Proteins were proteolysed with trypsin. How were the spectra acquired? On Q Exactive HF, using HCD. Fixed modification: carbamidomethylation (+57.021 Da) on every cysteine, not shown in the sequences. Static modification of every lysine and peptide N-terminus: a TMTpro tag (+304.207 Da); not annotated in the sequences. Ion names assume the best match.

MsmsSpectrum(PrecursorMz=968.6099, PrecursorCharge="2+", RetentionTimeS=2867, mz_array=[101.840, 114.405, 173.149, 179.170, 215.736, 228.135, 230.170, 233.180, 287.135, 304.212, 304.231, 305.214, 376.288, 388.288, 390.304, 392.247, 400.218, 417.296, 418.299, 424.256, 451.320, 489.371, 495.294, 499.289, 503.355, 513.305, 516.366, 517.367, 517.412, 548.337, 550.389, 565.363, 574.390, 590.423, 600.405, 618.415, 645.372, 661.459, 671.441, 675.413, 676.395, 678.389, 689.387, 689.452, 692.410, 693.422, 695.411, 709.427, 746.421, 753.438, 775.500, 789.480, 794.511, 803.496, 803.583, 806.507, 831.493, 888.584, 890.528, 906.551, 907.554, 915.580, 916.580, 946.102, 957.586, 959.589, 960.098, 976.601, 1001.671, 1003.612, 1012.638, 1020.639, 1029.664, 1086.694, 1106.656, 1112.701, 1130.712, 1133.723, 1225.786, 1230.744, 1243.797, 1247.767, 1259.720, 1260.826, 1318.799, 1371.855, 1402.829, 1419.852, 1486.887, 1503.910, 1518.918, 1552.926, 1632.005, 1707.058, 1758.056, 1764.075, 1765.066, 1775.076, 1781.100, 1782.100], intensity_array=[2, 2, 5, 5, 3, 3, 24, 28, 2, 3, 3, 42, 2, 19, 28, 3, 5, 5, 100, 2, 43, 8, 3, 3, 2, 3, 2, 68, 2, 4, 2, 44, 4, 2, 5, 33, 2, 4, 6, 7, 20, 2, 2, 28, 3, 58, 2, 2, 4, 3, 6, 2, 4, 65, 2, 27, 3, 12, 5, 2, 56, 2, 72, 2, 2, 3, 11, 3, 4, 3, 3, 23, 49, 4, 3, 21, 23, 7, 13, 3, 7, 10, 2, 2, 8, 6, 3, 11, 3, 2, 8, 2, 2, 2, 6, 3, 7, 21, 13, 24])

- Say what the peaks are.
  451.320 y1 +K | 565.363 y2 +N | 693.422 y3 +Q | 806.507 y4 +I | 907.554 y5 +T | 1020.639 y6 +I | 1133.723 y7 +L | 1247.767 y8 +N | 1318.799 y9 +A | 1419.852 y10 +T | 1518.918 y11 +V | 418.299 b1 +L | 517.367 b2 +V | 618.415 b3 +T | 689.452 b4 +A | 803.496 b5 +N | 916.580 b6 +L | 1029.664 b7 +I | 1130.712 b8 +T | 1243.797 b9 +I | 1371.855 b10 +Q | 548.337 y2-NH3 | 675.413 y3-H2O | 676.395 y3-NH3 | 789.480 y4-NH3 | 890.528 y5-NH3 | 1003.612 y6-NH3 | 1230.744 y8-NH3 | 1402.829 y10-NH3 | 600.405 b3-H2O | 671.441 b4-H2O | 1012.638 b7-NH3 | 1112.701 b8-H2O | 1225.786 b9-H2O | 390.304 a1 | 489.371 a2 | 590.423 a3 | 661.459 a4 | 775.500 a5 | 888.584 a6 | 1001.671 a7 | 960.098 precursor-NH3++ | 228.135 NL internal | 287.135 TAN internal | 400.218 TANL internal | 305.214 whole tag

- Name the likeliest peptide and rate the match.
  1) LVTANLITIQNK: 0.99

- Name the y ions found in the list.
  y1, y2, y3, y4, y5, y6, y7, y8, y9, y10 and y11.

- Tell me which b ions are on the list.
  b1, b2, b3, b4, b5, b6, b7, b8, b9 and b10.

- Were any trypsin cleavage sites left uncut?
  The peptide contains none.